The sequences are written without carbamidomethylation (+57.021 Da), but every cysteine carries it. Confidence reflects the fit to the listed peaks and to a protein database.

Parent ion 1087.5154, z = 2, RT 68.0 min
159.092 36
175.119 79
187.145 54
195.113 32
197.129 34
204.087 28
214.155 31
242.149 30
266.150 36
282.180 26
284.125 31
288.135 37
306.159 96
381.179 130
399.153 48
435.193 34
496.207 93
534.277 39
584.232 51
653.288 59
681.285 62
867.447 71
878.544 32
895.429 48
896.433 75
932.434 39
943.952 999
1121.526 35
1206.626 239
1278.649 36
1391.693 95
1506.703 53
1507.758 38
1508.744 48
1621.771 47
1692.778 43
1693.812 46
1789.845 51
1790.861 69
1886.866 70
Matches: {"WTPPADDGGAPIEGYLVEMR": "confident"}
Mass error: +0.6 ppm
Precursor neutral mass: 2173.016 Da
Fragment assignments: imm W at 159.09; y1 at 175.12; PP internal at 195.11; PPA internal at 266.15; API internal at 282.18; PAD internal at 284.13; b2 at 288.14; y2 at 306.16; PPAD internal at 381.18; PADD internal at 399.15; PPADD internal at 496.21; y4 at 534.28; y7 at 867.45; y17²⁺ at 895.43; y18²⁺ at 943.95; y10 at 1206.63; y13 at 1391.69; y14 at 1506.70; y15 at 1621.77; y16 at 1692.78; y17 at 1789.85; y17 isotope at 1790.86; y18 at 1886.87

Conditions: The enzyme used for digestion was trypsin. The peptide ions were fragmented by HCD.